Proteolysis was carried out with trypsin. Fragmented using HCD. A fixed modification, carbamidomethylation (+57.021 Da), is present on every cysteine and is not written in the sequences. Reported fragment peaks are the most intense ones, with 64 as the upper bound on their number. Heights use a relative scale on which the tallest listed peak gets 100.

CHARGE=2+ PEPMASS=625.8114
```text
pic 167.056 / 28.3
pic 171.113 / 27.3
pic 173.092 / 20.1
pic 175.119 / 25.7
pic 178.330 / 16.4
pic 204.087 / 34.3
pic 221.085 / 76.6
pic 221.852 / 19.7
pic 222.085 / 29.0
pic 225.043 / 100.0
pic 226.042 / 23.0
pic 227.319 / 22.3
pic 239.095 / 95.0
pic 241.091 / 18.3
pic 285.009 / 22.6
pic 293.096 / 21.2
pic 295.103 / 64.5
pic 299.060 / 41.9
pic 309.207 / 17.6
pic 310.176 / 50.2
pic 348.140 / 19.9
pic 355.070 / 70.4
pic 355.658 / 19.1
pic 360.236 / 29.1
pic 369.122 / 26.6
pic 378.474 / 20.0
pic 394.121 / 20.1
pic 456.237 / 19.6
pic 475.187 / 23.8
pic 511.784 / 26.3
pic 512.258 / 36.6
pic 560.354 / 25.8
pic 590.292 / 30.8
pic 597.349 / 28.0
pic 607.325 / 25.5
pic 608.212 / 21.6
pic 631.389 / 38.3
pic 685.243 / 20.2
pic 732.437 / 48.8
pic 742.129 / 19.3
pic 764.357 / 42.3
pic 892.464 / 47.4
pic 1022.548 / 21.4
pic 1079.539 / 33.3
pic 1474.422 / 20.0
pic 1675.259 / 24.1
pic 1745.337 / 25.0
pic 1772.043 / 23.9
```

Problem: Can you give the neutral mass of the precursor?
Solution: A neutral mass of 1249.608 Da follows from (m/z − 1.00728) × 2.

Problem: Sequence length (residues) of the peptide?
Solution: Residues: 12.

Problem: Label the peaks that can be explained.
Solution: 173.092 b(2), 175.119 y(1), 360.236 y(3), 560.354 y(5), 590.292 y(11)^2, 631.389 y(6), 732.437 y(7), 892.464 y(8)

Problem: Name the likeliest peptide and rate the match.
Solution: ATGECTATVGKR, 99%